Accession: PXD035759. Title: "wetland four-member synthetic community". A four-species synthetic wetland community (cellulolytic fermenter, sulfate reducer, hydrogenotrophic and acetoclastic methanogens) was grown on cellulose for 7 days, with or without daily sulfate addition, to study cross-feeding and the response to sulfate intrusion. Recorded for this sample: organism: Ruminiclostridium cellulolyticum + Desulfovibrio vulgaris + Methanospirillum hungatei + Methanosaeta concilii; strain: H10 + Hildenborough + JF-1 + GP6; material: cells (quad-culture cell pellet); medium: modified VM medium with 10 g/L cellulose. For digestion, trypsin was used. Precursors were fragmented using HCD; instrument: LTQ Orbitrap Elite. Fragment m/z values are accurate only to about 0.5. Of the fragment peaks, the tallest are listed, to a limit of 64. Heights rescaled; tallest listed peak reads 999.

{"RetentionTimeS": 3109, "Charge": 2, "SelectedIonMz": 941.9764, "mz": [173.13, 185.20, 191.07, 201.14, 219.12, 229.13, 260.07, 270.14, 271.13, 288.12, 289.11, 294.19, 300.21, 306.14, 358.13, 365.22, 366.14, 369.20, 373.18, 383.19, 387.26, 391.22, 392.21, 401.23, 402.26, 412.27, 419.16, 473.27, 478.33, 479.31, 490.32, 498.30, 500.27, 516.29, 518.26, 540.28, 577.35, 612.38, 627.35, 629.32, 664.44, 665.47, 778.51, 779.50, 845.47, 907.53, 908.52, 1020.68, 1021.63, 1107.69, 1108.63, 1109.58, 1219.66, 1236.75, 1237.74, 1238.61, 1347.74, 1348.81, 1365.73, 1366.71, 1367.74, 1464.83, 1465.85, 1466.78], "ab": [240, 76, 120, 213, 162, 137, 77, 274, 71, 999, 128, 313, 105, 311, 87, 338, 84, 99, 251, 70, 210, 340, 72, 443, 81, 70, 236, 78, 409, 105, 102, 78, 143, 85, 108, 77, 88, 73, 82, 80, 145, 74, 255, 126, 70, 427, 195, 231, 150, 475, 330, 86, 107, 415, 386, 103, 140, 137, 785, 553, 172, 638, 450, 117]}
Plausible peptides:
1. MSSIVEESIENSVLAFK: 99%
Elemental formula: C82H135N19O29S; Precursor error: -0.6 ppm; Source protein: Phosphate-specific transport system accessory protein PhoU (Ccel_2105, B8I417); Observed mass: 1881.938 Da
Peak annotations:
  294.19 y_2
  365.22 y_3
  478.33 y_4
  577.35 y_5
  664.44 y_6
  778.51 y_7
  907.53 y_8
  1020.68 y_9
  1107.69 y_10
  1236.75 y_11
  1365.73 y_12
  1464.83 y_13
  219.12 b_2
  306.14 b_3
  419.16 b_4
  518.26 b_5
  1347.74 y_12-H2O
  201.14 b_2-H2O
  288.12 b_3-H2O
  401.23 b_4-H2O
  500.27 b_5-H2O
  629.32 b_6-H2O
  845.47 b_8-H2O
  191.07 a_2
  391.22 a_4
  490.32 a_5
  1219.66 b_11 or y_11-NH3
  366.14 y_3 13C
  402.26 b_4-H2O 13C
  479.31 y_4 13C
  665.47 y_6 13C
  779.50 y_7 13C
  908.52 y_8 13C
  1021.63 y_9 13C
  1108.63 y_10 13C
  1237.74 y_11 13C
  1348.81 y_12-H2O 13C
  1366.71 y_12 13C
  1465.85 y_13 13C